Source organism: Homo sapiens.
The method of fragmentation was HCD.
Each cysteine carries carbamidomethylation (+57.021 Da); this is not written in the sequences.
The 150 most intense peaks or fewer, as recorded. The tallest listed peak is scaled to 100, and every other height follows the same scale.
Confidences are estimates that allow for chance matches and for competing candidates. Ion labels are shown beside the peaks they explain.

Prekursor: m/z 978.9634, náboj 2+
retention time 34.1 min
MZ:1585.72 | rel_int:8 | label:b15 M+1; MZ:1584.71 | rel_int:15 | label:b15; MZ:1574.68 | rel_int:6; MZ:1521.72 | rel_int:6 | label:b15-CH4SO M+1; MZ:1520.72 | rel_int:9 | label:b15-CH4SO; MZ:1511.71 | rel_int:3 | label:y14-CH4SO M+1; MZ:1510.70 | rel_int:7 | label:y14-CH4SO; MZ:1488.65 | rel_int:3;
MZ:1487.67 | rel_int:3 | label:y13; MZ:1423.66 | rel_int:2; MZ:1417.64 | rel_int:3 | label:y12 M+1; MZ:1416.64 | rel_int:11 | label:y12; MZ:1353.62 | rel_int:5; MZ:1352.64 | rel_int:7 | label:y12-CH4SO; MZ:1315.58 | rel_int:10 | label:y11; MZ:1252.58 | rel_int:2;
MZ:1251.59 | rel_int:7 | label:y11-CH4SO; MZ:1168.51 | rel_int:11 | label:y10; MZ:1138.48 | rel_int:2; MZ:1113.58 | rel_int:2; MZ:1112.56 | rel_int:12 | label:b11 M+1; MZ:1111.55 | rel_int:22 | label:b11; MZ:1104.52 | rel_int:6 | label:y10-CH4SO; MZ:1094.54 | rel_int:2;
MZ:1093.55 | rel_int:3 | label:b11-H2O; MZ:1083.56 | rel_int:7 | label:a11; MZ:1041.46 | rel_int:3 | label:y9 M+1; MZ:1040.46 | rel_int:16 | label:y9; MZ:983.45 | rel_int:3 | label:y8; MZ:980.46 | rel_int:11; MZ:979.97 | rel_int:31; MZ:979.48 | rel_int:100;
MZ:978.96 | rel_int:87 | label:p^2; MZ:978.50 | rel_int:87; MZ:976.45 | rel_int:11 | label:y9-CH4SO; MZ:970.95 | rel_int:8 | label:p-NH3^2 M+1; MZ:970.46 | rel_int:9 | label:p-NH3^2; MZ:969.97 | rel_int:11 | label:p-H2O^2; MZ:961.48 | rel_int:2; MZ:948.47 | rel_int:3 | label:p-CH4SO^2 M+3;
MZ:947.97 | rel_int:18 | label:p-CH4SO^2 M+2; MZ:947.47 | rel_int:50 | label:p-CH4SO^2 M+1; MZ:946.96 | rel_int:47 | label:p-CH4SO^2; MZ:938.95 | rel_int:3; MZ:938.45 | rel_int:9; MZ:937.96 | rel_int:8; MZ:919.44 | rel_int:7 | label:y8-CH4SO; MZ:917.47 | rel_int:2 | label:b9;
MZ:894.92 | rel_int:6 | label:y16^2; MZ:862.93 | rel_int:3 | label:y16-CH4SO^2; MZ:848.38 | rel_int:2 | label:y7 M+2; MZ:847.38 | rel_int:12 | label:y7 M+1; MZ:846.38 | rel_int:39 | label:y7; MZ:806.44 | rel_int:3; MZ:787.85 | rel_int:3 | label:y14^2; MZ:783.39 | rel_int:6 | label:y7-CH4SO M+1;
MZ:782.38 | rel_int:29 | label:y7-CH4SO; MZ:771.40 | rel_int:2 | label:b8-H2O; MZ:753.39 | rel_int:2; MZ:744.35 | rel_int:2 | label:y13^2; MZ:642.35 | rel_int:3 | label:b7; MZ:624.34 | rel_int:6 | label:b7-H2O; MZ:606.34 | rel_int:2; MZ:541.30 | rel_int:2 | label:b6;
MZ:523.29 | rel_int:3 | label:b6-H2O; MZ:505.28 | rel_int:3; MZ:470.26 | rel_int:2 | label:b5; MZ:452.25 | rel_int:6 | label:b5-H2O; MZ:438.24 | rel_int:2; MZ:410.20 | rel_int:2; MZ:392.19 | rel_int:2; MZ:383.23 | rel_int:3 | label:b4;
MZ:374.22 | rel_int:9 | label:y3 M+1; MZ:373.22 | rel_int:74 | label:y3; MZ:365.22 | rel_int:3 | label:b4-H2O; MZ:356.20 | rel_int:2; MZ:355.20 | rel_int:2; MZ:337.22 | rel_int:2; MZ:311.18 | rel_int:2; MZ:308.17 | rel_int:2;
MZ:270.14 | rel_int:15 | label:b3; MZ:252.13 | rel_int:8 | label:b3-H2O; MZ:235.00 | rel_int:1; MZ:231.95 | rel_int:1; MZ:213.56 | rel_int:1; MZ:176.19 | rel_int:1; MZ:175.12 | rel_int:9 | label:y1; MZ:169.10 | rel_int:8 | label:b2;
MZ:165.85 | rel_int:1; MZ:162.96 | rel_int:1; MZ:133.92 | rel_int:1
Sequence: PATLSATFQGHPM[+15.9949]NDPTR
Posterior probability: 99%
Modified residues: oxidation on M13
Monoisotopic mass: 1955.9160 Da
Matched intensity: 69%
Bond coverage: 12 of 17
Order taken from the database: P1-A2, P12-D15, P16-T17